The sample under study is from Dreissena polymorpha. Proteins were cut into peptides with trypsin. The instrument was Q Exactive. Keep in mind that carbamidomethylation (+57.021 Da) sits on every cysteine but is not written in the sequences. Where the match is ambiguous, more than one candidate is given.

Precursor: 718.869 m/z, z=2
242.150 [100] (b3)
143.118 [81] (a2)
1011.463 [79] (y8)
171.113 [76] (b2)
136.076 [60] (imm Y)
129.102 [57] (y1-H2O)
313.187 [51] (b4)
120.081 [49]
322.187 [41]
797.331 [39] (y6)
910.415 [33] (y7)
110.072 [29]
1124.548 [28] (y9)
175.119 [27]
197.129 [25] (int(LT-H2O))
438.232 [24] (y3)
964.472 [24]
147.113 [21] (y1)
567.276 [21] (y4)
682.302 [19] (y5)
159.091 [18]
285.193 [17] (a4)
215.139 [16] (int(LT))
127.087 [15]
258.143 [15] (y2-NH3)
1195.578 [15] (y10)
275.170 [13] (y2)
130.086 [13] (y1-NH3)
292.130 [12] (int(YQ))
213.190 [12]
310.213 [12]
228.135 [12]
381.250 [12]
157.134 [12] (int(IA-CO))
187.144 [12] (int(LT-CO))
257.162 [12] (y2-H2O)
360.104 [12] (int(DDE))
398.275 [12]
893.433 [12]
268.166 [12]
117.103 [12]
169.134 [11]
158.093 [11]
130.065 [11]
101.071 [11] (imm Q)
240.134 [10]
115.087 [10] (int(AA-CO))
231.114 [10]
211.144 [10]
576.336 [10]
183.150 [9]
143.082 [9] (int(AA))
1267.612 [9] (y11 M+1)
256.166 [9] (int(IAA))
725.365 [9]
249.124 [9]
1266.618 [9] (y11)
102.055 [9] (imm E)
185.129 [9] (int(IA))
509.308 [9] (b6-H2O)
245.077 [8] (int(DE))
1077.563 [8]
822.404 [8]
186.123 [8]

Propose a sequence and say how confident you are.
GIAALTLDDEYQK
Posterior probability: 99%